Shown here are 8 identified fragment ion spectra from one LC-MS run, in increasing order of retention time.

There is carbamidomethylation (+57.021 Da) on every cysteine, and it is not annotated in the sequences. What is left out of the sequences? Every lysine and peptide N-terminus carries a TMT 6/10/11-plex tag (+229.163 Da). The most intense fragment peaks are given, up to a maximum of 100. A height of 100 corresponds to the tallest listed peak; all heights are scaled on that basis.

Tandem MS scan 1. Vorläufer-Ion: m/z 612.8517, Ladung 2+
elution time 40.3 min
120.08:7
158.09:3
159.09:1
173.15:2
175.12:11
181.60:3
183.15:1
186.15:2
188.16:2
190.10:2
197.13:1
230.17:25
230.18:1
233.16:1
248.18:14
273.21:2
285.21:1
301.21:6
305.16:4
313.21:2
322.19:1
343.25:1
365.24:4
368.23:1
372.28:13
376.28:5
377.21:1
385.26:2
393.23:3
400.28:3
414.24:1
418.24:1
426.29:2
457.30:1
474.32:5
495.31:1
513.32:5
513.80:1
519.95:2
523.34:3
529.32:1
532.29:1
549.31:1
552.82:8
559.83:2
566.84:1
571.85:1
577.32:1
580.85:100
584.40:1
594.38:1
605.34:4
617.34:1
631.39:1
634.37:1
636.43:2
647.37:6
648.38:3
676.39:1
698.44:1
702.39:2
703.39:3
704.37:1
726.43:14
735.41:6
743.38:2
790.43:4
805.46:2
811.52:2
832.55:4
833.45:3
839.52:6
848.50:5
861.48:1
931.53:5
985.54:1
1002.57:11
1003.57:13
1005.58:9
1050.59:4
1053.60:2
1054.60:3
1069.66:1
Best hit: M(ox)ISVNIFR
Probability: 90%
Explained intensity: 53%
Backbone bonds with an ion: 7 of 7
Assigned peaks: 175.12 [y_1 +R]; 322.19 [y_2 +F]; 549.31 [y_4 +NI]; 648.38 [y_5 +V]; 735.41 [y_6 +S]; 848.50 [y_7 +I]; 377.21 [b_1 +M(ox)]; 577.32 [b_3 +IS]; 676.39 [b_4 +V]; 790.43 [b_5 +N]; 1050.59 [b_7 +IF]; 158.09 [y_1-NH3]; 305.16 [y_2-NH3]; 418.24 [y_3-NH3]; 532.29 [y_4-NH3]; 426.29 [b_2-CH4SO]; 513.32 [b_3-CH4SO]; 726.43 [b_5-CH4SO]; 839.52 [b_6-CH4SO]; 580.85 [precursor-CH4SO 2+]; 120.08 [F immonium]; 230.17 [tag ion]

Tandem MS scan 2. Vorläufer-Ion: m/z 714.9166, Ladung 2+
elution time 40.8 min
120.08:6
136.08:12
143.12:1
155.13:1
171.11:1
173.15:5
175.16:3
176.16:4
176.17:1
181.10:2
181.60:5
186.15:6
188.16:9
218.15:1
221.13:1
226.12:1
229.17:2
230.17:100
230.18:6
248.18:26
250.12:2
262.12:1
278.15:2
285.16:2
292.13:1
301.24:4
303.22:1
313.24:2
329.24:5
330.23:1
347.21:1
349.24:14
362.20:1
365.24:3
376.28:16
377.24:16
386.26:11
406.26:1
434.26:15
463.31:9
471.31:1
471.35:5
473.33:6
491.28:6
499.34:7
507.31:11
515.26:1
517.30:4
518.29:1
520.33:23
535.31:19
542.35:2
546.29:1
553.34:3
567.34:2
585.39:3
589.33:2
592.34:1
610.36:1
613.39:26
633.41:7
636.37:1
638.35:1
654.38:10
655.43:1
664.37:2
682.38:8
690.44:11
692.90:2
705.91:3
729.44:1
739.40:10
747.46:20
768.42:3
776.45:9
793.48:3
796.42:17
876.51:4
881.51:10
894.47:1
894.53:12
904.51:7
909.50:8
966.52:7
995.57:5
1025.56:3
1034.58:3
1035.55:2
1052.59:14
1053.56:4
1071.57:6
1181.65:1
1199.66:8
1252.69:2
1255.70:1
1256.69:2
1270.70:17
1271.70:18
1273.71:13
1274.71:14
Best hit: FGTFGGLGSK
Probability: 99%
Explained intensity: 57%
Backbone bonds with an ion: 9 of 9
Assigned peaks: 376.28 [y_1 +K]; 463.31 [y_2 +S]; 520.33 [y_3 +G]; 633.41 [y_4 +L]; 690.44 [y_5 +G]; 747.46 [y_6 +G]; 894.53 [y_7 +F]; 995.57 [y_8 +T]; 1052.59 [y_9 +G]; 377.24 [b_1 +F]; 434.26 [b_2 +G]; 535.31 [b_3 +T]; 682.38 [b_4 +F]; 739.40 [b_5 +G]; 796.42 [b_6 +G]; 909.50 [b_7 +L]; 966.52 [b_8 +G]; 1053.56 [b_9 +S]; 729.44 [y_6-H2O]; 876.51 [y_7-H2O]; 1034.58 [y_9-H2O]; 517.30 [b_3-H2O]; 664.37 [b_4-H2O]; 1035.55 [b_9-H2O]; 349.24 [a_1]; 406.26 [a_2]; 507.31 [a_3]; 654.38 [a_4]; 768.42 [a_6]; 881.51 [a_7]; 1025.56 [a_9]; 705.91 [precursor-H2O 2+]; 262.12 [FGG internal]; 285.16 [GGLG internal]; 120.08 [F immonium]; 230.17 [tag ion]

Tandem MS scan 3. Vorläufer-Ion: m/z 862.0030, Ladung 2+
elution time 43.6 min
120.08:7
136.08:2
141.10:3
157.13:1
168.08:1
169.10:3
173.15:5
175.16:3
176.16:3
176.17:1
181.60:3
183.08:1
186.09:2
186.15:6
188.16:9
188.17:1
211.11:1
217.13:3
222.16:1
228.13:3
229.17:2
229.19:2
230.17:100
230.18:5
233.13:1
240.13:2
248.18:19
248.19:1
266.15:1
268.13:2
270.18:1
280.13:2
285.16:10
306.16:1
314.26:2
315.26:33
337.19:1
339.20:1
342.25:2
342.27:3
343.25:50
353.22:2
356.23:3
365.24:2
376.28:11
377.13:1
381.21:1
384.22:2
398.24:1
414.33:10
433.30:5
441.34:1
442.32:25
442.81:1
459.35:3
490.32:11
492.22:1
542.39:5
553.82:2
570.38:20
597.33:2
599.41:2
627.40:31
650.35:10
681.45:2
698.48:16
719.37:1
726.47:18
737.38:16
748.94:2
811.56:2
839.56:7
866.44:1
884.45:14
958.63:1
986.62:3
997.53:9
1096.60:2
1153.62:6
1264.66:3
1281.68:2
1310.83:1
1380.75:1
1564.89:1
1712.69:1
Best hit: LVQGVIFSCGGK
Probability: 99%
Explained intensity: 79%
Backbone bonds with an ion: 11 of 11
Assigned peaks: 376.28 [y_1 +K]; 433.30 [y_2 +G]; 490.32 [y_3 +G]; 650.35 [y_4 +C]; 737.38 [y_5 +S]; 884.45 [y_6 +F]; 997.53 [y_7 +I]; 1096.60 [y_8 +V]; 1153.62 [y_9 +G]; 1281.68 [y_10 +Q]; 1380.75 [y_11 +V]; 343.25 [b_1 +L]; 442.32 [b_2 +V]; 570.38 [b_3 +Q]; 627.40 [b_4 +G]; 726.47 [b_5 +V]; 839.56 [b_6 +I]; 986.62 [b_7 +F]; 719.37 [y_5-H2O]; 866.44 [y_6-H2O]; 1264.66 [y_10-NH3]; 315.26 [a_1]; 414.33 [a_2]; 542.39 [a_3]; 599.41 [a_4]; 698.48 [a_5]; 811.56 [a_6]; 958.63 [a_7]; 186.09 [QG internal]; 228.13 [VQ internal]; 270.18 [GVI internal]; 285.16 [VQG internal]; 384.22 [VQGV internal]; 398.24 [QGVI internal]; 120.08 [F immonium]; 230.17 [tag ion]

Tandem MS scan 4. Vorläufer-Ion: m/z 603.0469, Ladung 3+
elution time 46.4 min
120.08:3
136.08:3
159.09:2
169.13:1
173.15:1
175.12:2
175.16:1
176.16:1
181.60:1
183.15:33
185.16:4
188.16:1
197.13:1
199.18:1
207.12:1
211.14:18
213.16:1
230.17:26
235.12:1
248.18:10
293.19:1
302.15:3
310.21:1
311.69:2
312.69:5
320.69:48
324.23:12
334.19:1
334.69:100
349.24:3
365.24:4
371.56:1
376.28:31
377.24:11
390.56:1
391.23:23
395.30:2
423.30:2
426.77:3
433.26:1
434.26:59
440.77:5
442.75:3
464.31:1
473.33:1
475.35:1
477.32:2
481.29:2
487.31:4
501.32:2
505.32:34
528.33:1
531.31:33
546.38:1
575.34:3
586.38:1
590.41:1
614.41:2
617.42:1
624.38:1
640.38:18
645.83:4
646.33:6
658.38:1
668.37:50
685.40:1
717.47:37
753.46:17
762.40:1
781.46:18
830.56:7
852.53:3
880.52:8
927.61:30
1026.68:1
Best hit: FGPHLVPILVEK
Probability: 99%
Explained intensity: 82%
Backbone bonds with an ion: 10 of 11
Assigned peaks: 376.28 [y_1 +K]; 505.32 [y_2 +E]; 717.47 [y_4 +LV]; 830.56 [y_5 +I]; 927.61 [y_6 +P]; 464.31 [y_6 2+]; 1026.68 [y_7 +V]; 377.24 [b_1 +F]; 434.26 [b_2 +G]; 531.31 [b_3 +P]; 668.37 [b_4 +H]; 334.69 [b_4 2+]; 781.46 [b_5 +L]; 391.23 [b_5 2+]; 880.52 [b_6 +V]; 440.77 [b_6 2+]; 487.31 [y_2-H2O]; 586.38 [y_3-H2O]; 349.24 [a_1]; 640.38 [a_4]; 753.46 [a_5]; 852.53 [a_6]; 169.13 [VP-CO internal]; 183.15 [PI-CO internal]; 185.16 [LV-CO internal]; 197.13 [VP internal]; 207.12 [PH-CO internal]; 211.14 [PI internal]; 213.16 [LV internal]; 235.12 [PH internal]; 310.21 [LVP internal]; 324.23 [PIL internal]; 423.30 [LVPI internal]; 120.08 [F immonium]; 230.17 [tag ion]

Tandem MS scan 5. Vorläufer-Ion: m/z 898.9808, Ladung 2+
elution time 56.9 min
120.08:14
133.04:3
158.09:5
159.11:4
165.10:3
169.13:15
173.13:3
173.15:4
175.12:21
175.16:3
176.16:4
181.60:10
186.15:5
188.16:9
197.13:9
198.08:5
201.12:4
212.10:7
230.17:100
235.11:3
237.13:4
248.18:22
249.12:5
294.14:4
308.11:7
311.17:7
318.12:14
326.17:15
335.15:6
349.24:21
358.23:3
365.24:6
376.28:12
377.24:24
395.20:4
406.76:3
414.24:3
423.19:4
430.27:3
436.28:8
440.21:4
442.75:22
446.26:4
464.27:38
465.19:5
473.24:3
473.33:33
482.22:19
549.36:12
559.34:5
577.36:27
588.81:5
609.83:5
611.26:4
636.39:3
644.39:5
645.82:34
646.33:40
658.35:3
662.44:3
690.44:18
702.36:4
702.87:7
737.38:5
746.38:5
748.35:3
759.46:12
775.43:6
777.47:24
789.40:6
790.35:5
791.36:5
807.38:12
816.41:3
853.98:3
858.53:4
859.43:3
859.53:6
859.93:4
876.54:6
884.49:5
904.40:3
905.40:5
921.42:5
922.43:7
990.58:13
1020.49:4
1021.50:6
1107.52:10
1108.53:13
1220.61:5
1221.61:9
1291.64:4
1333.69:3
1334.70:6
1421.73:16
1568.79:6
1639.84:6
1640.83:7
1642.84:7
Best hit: FSLLSVNPVEFCR
Probability: 99%
Explained intensity: 52%
Backbone bonds with an ion: 11 of 12
Assigned peaks: 175.12 [y_1 +R]; 335.15 [y_2 +C]; 482.22 [y_3 +F]; 611.26 [y_4 +E]; 807.38 [y_6 +PV]; 921.42 [y_7 +N]; 1020.49 [y_8 +V]; 1107.52 [y_9 +S]; 1220.61 [y_10 +L]; 1333.69 [y_11 +L]; 377.24 [b_1 +F]; 464.27 [b_2 +S]; 577.36 [b_3 +L]; 690.44 [b_4 +L]; 777.47 [b_5 +S]; 876.54 [b_6 +V]; 990.58 [b_7 +N]; 158.09 [y_1-NH3]; 318.12 [y_2-NH3]; 465.19 [y_3-NH3]; 790.35 [y_6-NH3]; 904.40 [y_7-NH3]; 446.26 [b_2-H2O]; 559.34 [b_3-H2O]; 759.46 [b_5-H2O]; 858.53 [b_6-H2O]; 349.24 [a_1]; 436.28 [a_2]; 549.36 [a_3]; 662.44 [a_4]; 311.17 [VNP internal]; 326.17 [PVE internal]; 414.24 [LSVN internal]; 440.21 [NPVE internal]; 473.24 [PVEF internal]; 120.08 [F immonium]; 133.04 [C(cam) immonium]; 230.17 [tag ion]; 1108.53 [y_9 isotope]

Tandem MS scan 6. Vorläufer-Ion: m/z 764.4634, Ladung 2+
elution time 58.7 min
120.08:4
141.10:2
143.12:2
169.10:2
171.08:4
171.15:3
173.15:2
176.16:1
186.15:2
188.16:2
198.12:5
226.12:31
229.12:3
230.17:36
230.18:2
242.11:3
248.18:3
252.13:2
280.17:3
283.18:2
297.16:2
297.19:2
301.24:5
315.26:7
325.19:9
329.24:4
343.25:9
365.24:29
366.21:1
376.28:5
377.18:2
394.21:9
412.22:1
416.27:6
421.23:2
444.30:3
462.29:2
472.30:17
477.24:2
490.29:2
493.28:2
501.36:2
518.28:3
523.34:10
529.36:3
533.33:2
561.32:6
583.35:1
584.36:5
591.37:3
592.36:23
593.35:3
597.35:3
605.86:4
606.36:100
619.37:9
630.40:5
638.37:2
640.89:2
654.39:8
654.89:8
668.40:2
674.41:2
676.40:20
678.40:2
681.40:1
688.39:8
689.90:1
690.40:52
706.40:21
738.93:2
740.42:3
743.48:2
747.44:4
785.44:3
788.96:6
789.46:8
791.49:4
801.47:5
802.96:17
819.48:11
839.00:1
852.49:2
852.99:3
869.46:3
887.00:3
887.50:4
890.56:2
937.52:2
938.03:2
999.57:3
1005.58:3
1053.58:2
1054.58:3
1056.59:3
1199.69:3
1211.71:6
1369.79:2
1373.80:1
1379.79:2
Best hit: VSLTLFDFK
Probability: 90%
Explained intensity: 15%
Backbone bonds with an ion: 8 of 8
Assigned peaks: 376.28 [y_1 +K]; 523.34 [y_2 +F]; 638.37 [y_3 +D]; 785.44 [y_4 +F]; 999.57 [y_6 +TL]; 1199.69 [y_8 +SL]; 329.24 [b_1 +V]; 416.27 [b_2 +S]; 529.36 [b_3 +L]; 630.40 [b_4 +T]; 743.48 [b_5 +L]; 890.56 [b_6 +F]; 1005.58 [b_7 +D]; 301.24 [a_1]; 501.36 [a_3]; 120.08 [F immonium]; 230.17 [tag ion]

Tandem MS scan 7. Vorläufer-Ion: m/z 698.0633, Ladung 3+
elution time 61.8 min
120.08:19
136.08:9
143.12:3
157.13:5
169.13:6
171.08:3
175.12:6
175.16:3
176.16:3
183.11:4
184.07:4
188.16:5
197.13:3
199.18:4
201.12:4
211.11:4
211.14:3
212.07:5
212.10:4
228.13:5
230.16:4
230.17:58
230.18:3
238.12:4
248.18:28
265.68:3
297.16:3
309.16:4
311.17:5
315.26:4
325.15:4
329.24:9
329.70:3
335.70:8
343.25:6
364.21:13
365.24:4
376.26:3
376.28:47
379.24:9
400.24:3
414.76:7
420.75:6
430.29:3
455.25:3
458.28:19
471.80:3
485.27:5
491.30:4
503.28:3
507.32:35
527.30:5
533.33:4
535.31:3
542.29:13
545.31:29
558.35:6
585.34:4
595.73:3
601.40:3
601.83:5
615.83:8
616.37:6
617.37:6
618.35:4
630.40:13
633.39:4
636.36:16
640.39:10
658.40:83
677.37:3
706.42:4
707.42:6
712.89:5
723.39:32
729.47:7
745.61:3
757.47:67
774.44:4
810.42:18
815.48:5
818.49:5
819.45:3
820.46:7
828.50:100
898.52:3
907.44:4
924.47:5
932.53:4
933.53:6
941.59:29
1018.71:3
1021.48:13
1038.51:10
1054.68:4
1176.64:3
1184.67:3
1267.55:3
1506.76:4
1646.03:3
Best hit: VESLVALLNNSSEMK
Probability: 99%
Explained intensity: 64%
Backbone bonds with an ion: 14 of 14
Assigned peaks: 376.28 [y_1 +K]; 507.32 [y_2 +M]; 636.36 [y_3 +E]; 723.39 [y_4 +S]; 810.42 [y_5 +S]; 924.47 [y_6 +N]; 1038.51 [y_7 +N]; 774.44 [y_12 2+]; 329.24 [b_1 +V]; 458.28 [b_2 +E]; 545.31 [b_3 +S]; 658.40 [b_4 +L]; 757.47 [b_5 +V]; 828.50 [b_6 +A]; 941.59 [b_7 +L]; 1054.68 [b_8 +L]; 618.35 [y_3-H2O]; 907.44 [y_6-NH3]; 1021.48 [y_7-NH3]; 527.30 [b_3-H2O]; 640.39 [b_4-H2O]; 430.29 [a_2]; 630.40 [a_4]; 729.47 [a_5]; 183.11 [SL-H2O internal]; 201.12 [SL internal]; 228.13 [LN internal]; 230.17 [tag ion]

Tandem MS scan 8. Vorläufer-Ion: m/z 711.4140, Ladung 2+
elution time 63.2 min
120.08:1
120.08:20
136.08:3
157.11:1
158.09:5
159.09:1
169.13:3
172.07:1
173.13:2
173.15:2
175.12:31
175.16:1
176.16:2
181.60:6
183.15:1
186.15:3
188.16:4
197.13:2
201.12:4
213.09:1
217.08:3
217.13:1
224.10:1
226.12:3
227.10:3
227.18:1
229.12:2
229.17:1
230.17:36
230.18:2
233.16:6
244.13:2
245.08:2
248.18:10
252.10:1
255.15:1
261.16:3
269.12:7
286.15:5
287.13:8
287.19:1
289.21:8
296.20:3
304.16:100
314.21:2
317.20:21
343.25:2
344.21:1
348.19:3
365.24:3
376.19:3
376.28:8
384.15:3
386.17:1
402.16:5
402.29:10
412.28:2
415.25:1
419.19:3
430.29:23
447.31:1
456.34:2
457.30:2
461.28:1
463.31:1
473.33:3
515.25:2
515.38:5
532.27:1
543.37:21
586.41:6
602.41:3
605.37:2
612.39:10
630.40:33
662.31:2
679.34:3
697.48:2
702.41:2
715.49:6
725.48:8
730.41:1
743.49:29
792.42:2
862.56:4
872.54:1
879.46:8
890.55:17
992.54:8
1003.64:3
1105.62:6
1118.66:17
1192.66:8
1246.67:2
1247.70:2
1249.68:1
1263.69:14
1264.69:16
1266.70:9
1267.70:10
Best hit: SLLSLFLDER
Probability: 99%
Explained intensity: 75%
Backbone bonds with an ion: 9 of 9
Assigned peaks: 175.12 [y_1 +R]; 304.16 [y_2 +E]; 419.19 [y_3 +D]; 532.27 [y_4 +L]; 679.34 [y_5 +F]; 792.42 [y_6 +L]; 879.46 [y_7 +S]; 992.54 [y_8 +L]; 1105.62 [y_9 +L]; 317.20 [b_1 +S]; 430.29 [b_2 +L]; 543.37 [b_3 +L]; 630.40 [b_4 +S]; 743.49 [b_5 +L]; 890.55 [b_6 +F]; 1003.64 [b_7 +L]; 1118.66 [b_8 +D]; 1247.70 [b_9 +E]; 157.11 [y_1-H2O]; 158.09 [y_1-NH3]; 286.15 [y_2-H2O]; 287.13 [y_2-NH3]; 402.16 [y_3-NH3]; 515.25 [y_4-NH3]; 662.31 [y_5-NH3]; 412.28 [b_2-H2O]; 612.39 [b_4-H2O]; 725.48 [b_5-H2O]; 872.54 [b_6-H2O]; 289.21 [a_1]; 402.29 [a_2]; 515.38 [a_3]; 602.41 [a_4]; 715.49 [a_5]; 862.56 [a_6]; 702.41 [precursor-H2O 2+]; 173.13 [LS-CO internal]; 201.12 [LS internal]; 217.08 [DE-CO internal]; 227.18 [LL internal]; 229.12 [LD internal]; 233.16 [LF-CO internal]; 245.08 [DE internal]; 261.16 [LF internal]; 296.20 [LLS-H2O internal]; 314.21 [LLS internal]; 348.19 [SLF internal]; 376.19 [FLD internal]; 461.28 [LSLF internal]; 120.08 [F immonium]; 230.17 [tag ion]

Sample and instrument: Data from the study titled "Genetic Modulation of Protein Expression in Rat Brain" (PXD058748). The sample is from Rattus norvegicus. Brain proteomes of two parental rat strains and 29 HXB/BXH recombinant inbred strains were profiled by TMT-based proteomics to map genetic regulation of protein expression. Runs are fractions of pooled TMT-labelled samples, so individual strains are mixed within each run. The sample: material: whole brain. The protease used was trypsin. Instrument used: Orbitrap Fusion. Fragmentation used: HCD.